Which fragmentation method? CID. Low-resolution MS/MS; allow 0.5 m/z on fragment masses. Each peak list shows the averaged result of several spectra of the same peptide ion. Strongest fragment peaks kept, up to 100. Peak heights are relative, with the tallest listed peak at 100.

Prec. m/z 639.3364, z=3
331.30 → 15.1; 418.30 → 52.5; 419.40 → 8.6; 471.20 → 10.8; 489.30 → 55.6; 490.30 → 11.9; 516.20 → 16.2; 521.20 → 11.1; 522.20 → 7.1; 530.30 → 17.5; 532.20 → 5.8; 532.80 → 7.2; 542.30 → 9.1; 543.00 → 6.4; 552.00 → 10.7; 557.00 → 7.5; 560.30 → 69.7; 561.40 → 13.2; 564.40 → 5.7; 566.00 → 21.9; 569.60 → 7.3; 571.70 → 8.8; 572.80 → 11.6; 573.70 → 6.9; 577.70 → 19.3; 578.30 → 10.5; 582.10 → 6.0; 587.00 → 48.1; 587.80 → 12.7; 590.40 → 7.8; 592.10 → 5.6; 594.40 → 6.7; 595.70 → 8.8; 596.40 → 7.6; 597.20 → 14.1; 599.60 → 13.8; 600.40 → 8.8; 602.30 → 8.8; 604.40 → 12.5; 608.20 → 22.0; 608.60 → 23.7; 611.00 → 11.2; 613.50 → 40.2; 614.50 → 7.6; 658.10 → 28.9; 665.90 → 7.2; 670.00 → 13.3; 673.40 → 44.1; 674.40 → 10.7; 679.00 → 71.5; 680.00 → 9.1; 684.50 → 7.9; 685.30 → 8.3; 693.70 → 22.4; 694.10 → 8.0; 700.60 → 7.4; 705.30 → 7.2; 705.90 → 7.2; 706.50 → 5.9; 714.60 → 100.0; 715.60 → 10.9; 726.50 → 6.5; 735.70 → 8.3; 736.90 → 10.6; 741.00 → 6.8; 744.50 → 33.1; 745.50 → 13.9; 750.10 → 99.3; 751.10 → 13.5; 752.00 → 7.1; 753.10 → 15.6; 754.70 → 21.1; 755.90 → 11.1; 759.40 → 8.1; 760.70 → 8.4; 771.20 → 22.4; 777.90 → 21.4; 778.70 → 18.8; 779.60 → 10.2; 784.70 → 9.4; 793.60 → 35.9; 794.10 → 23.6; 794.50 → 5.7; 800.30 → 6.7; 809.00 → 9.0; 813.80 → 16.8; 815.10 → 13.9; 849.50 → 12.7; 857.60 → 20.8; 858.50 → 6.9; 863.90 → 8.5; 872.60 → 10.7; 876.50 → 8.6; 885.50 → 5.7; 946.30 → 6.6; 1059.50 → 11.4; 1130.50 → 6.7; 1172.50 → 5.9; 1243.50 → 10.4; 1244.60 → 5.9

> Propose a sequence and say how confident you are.
ATQM(ox)FDHVILAIAASPSK, probability 99%

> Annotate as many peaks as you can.
331.30 = y3, 418.30 = y4, 419.40 = y4 iso1, 489.30 = y5, 490.30 = y5 iso1, 530.30 = b9^2, 542.30 = y6-H2O, 560.30 = y6, 561.40 = y6 iso1, 587.00 = b10^2, 613.50 = b11-H2O^2, 670.00 = b12-H2O^2, 673.40 = y7, 674.40 = y7 iso1, 679.00 = b12^2, 714.60 = b13^2, 741.00 = b14-H2O^2, 744.50 = y8, 745.50 = y8 iso1, 750.10 = b14^2, 793.60 = b15^2, 857.60 = y9, 858.50 = y9 iso1, 872.60 = y16^2, 876.50 = b17-H2O^2, 885.50 = b17^2, 1059.50 = b9, 1172.50 = b10

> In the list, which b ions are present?
b9, b10, b12, b13, b14, b15 and b17.